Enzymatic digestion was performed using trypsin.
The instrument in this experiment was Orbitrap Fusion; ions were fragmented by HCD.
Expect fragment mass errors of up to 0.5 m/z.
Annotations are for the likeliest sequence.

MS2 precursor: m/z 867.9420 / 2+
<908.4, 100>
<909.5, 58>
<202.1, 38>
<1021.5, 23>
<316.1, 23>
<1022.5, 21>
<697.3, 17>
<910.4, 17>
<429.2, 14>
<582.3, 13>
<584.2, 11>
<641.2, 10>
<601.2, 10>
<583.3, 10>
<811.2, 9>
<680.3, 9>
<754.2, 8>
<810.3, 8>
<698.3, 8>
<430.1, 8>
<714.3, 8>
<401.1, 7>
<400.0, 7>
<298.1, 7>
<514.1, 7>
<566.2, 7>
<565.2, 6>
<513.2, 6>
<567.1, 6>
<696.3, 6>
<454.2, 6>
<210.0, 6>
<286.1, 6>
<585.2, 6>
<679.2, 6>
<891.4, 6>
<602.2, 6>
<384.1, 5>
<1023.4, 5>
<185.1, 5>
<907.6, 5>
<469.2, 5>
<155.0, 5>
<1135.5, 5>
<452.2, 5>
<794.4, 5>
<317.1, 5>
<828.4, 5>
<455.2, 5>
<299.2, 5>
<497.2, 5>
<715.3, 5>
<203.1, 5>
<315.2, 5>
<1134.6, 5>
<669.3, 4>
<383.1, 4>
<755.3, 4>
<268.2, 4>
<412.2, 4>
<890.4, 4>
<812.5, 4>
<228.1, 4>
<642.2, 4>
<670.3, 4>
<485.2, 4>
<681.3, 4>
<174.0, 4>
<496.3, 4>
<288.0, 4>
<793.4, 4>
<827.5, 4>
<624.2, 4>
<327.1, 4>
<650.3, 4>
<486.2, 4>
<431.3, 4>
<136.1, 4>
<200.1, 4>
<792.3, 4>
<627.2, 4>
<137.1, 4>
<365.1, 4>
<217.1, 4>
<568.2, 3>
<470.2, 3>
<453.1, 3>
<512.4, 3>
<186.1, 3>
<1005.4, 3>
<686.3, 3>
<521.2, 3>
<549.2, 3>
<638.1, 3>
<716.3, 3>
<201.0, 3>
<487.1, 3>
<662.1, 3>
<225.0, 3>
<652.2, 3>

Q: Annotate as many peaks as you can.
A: y1 +K[Label:13C(6)15N(2)] (155.0); y2 +I (268.2); y4 +GE (454.2); y5 +Q (582.3); y8 +PND (908.4); y9 +I (1021.5); y10 +I (1134.6); b2 +NS (202.1); b3 +N (316.1); b4 +L (429.2); b5 +G (486.2); b6 +D (601.2); b7 +I (714.3); b8 +I (827.5); y6-17 (680.3); y7-18 (793.4); y7-17 (794.4); y8-18 (890.4); b2-17 (185.1); b3-18 (298.1); b4-17 (412.2); b5-17 (469.2); b6-17 (584.2); b7-18 (696.3); b8-17 (810.3); b11-18 (1135.5); a2 (174.0); a3 (288.0); a7 (686.3); y6 or b7-17 (697.3); y7 or y15^2+ (811.2); b6-17 isotope (585.2); y6-17 isotope (681.3); y8 isotope (909.5)

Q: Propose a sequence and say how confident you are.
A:
#1 NSNLGDIIPNDQGEIK[Label:13C(6)15N(2)] - high, 99%

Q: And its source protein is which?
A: Transposon Ty2-LR2 Gag polyprotein (TY2A-LR2, P0C2J6), residues 190 to 205; the same sequence is also encoded elsewhere (other genes: 21).

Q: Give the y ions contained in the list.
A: y1, y2, y4, y5, y8, y9 and y10.

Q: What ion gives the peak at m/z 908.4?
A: The ion at m/z 908.4 is y8, corresponding to the last 8 residues (PNDQGEIK), charge 1+.